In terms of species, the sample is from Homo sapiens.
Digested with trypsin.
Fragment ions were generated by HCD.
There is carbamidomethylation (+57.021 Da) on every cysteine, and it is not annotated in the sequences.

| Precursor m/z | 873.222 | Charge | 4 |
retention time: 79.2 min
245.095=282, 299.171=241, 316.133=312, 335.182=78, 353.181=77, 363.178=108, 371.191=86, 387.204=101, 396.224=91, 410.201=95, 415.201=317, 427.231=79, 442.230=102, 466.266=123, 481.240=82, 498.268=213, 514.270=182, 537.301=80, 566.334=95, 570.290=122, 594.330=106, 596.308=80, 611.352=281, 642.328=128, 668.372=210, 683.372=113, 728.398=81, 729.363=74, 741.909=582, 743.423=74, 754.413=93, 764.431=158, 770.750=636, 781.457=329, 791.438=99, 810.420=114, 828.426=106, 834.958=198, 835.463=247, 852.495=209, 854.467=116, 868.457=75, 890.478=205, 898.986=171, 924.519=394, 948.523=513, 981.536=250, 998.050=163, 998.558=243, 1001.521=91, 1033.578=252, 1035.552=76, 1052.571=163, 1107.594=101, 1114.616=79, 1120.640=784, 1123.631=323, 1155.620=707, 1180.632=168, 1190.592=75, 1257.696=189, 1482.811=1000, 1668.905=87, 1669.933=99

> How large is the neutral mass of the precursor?
3488.859 Da, obtained as 4 × (m/z − 1.00728).

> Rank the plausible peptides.
#1 AQVQALGLAEAQPM[Oxidation]AVVQSVPGAHPVPVYAFSIK (confidence 99%)

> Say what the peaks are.
728.398 [y6]; 924.519 [y8]; 1120.640 [y10]; 1257.696 [y11]; 1482.811 [y14]; 741.909 [y14²⁺]; 791.438 [y15²⁺]; 1668.905 [y16]; 834.958 [y16²⁺]; 898.986 [y17²⁺]; 948.523 [y18²⁺]; 998.050 [y19²⁺]; 1033.578 [y20²⁺]; 1155.620 [y22²⁺]; 770.750 [y22³⁺]; 299.171 [b3]; 427.231 [b4]; 498.268 [b5]; 611.352 [b6]; 668.372 [b7]; 781.457 [b8]; 852.495 [b9]; 981.536 [b10]; 1052.571 [b11]; 1180.632 [b12]; 890.478 [y17-NH3²⁺]; 410.201 [b4-NH3]; 481.240 [b5-NH3]; 594.330 [b6-NH3]; 764.431 [b8-NH3]; 835.463 [b9-NH3]; 1035.552 [b11-NH3]; 245.095 [internal PM[Oxidation]]; 316.133 [internal PM[Oxidation]A]; 363.178 [internal PGAH]; 371.191 [internal GLAE]; 415.201 [internal PM[Oxidation]AV]; 514.270 [internal PM[Oxidation]AVV]; 642.328 [internal PM[Oxidation]AVVQ]; 998.558 [y19²⁺ 13C]

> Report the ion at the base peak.
You are looking at y14 at m/z 1482.811, which corresponds to the last 14 residues (PGAHPVPVYAFSIK), charge 1+.

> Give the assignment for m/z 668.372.
It is b7 at m/z 668.372: the first 7 residues (AQVQALG), charge 1+.

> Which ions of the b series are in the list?
b3, b4, b5, b6, b7, b8, b9, b10, b11 and b12.

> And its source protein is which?
Protein PML (PML, P29590), residues 427 to 460.